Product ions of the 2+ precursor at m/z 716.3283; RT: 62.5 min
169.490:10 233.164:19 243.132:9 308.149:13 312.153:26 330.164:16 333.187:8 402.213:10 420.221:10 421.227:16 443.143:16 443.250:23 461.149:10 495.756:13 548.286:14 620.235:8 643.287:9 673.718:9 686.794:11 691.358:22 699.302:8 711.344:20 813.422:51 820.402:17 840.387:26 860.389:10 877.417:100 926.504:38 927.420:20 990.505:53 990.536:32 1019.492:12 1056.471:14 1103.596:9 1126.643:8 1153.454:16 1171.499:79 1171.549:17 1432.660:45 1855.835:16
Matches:
1. FIDESEYQSWK [99%]
PTMs: none; Formula: C66H90N14O22; Monoisotopic mass: 1430.6354 Da; Mass error: +4.6 ppm; Bond coverage: 8 of 10; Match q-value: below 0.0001; Protein: Phospholipid-transporting ATPase dnf1 (dnf1, Q9UT43); Order taken from the database: F1-I2, W10-K11
Fragment annotation:
- 233.16: a2
- 333.19: y2
- 402.21: y3-18
- 420.22: y3
- 461.15: int. DESE
- 548.29: y4
- 711.34: y5
- 840.39: y6
- 927.42: y7
- 1056.47: y8
- 1171.50: y9
Probable co-eluting peptide: LESILGEQM(+15.99)LQR/2 at m/z 716.88, with b2 243.13, b3 330.16, b4 443.25, y5 691.36, y6 820.40, y7 877.42, y8 990.51

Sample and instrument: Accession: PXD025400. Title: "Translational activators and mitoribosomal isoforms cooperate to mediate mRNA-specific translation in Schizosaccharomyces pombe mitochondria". Taxon: Schizosaccharomyces pombe 927. Sample conditions: material: mitochondria; extract: anti-cMyc immunoprecipitate. Protein digestion was performed with trypsin. Recorded on timsTOF Pro.